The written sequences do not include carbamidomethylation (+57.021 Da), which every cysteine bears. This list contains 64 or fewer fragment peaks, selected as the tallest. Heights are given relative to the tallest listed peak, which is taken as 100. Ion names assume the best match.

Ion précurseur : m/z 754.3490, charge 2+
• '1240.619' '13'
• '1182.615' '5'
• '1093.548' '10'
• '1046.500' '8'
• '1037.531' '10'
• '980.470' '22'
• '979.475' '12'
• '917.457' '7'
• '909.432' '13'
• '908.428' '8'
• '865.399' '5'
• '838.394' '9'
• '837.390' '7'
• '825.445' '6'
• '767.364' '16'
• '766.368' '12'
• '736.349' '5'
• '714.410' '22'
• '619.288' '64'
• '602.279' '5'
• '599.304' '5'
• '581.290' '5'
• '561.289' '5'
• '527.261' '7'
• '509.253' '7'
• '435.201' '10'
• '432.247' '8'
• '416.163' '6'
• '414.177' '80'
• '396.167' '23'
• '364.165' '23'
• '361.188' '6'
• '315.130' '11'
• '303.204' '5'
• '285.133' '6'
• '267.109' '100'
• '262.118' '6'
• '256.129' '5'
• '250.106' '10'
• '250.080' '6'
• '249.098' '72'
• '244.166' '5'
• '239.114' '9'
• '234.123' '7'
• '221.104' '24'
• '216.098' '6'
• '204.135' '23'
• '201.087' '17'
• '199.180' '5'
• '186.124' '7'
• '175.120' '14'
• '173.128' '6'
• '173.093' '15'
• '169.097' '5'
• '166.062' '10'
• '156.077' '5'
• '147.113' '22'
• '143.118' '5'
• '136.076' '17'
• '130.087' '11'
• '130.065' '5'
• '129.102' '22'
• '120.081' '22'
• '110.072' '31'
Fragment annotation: {"y1 +K": 147.113, "y2 +G": 204.135, "y3 +V": 303.204, "y4 +E": 432.247, "y5 +E": 561.289, "y8 +EQV": 917.457, "y9 +E": 1046.500, "b2 +AE": 201.087, "b3 +N": 315.130, "y1-H2O": 129.102, "y1-NH3": 130.087, "y2-H2O": 186.124, "a2": 173.093, "F immonium": 120.081}
Potential peptides:
1. AENFEEQVEEVGK (firm, 99%)
Mods: none; Elemental formula: C64H98N16O26; Calculated mass: 1506.6838 Da; Share of listed intensity explained: 19%; Protein match: Major facilitator superfamily (MFS) profile domain-containing protein (mct-2, Q9UAT3); Precursor neutral mass: 1506.683 Da; Peptide ends: one end was not made by the enzyme

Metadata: Species in the dataset: Caenorhabditis elegans and Homo sapiens. The sample was digested using trypsin. Instrument: Q Exactive HF, HCD.